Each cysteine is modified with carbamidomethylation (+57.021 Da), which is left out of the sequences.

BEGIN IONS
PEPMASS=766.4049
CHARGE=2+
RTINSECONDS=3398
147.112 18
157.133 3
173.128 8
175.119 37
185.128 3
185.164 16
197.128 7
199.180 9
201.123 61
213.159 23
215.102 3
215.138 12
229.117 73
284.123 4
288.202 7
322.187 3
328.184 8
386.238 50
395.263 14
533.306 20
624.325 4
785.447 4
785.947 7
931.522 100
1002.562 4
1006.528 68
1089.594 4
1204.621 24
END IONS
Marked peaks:
147.11,y1 +K
386.24,y4 +PAA
533.31,y5 +F
931.52,y9
1002.56,y10 +A
1089.59,y11 +S
1204.62,y12 +D
229.12,b2 +DL
328.18,b3 +V
201.12,a2
185.16,internal-LV-CO
197.13,internal-TI-H2O
213.16,internal-LV
215.10,internal-VD
215.14,internal-TI
First choice: DLVDSAPSTIFPAAK (99%)
Elemental formula: C69H110N16O23 | Calculated mass: 1530.7930 Da | Precursor mass error: +1.5 ppm | Share of listed intensity explained: 71% | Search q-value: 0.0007 | Measured neutral mass: 1530.795 Da | Residues the ladder does not order: D1-L2, P7-I10, P12-A14

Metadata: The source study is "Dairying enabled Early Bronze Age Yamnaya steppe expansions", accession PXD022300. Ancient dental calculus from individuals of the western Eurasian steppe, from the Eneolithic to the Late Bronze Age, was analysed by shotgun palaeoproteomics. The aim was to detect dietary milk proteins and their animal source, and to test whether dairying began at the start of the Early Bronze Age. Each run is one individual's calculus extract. Sample details: organism: Homo sapiens; material: dental calculus (ancient). Proteolytic enzyme: trypsin. The spectra were recorded on Q Exactive HF.